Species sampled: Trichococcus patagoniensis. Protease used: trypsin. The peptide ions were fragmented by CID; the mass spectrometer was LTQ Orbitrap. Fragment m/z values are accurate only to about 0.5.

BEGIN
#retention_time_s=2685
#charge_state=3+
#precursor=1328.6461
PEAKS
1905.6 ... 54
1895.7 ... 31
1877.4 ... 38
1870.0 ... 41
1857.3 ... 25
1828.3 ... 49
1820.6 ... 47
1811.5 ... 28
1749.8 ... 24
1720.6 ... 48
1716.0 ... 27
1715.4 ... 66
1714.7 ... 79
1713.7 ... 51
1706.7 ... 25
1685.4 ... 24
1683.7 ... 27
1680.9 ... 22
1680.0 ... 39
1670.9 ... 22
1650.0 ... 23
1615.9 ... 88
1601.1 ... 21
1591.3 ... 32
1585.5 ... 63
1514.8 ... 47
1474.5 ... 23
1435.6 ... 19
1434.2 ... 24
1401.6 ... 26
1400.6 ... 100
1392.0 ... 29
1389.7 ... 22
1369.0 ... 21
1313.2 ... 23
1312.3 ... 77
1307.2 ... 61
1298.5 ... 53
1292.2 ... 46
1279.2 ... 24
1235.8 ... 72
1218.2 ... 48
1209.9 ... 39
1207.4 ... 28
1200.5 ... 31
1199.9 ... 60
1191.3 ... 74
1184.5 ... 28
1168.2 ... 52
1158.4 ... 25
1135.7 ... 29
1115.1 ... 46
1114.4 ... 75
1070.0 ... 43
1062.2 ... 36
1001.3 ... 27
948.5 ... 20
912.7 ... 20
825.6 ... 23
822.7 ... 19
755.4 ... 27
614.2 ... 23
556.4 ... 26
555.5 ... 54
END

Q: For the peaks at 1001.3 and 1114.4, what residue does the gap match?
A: It works out to 113.1, which fits leucine or isoleucine (L/I) (residue mass 113.1).

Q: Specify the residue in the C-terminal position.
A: R, that is, arginine.

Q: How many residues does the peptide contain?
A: Its length is 40 residues.

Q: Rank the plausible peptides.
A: KAAEESEQQISEALAGADM[Oxidation]IFVTC[Carbamidomethyl]GM[Oxidation]GGGTGTGAAPIVAR
Confidence: confident

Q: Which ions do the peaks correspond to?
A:
y_5: 555.5
y_10: 912.7
y_14: 1184.5
y_18++: 825.6
y_20: 1895.7
y_20++: 948.5
y_23++: 1135.7
y_25++: 1199.9
y_26++: 1235.8
y_27++: 1292.2
y_30++: 1435.6
y_37++: 1857.3
b_9: 1001.3
b_10: 1114.4
b_14: 1514.8
b_15: 1585.5
b_17: 1713.7
b_22++: 1168.2
b_24++: 1298.5
b_26++: 1400.6
b_32++: 1615.9
b_34++: 1680.0
b_35++: 1715.4
b_37++: 1820.6
b_38++: 1870.0
b_39++: 1905.6
b_34-H2O++: 1670.9
b_37-H2O++: 1811.5
b_35-NH3++ or b_35-H2O++: 1706.7
y_5 isotope: 556.4

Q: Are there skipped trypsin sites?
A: It contains 1, located after K1.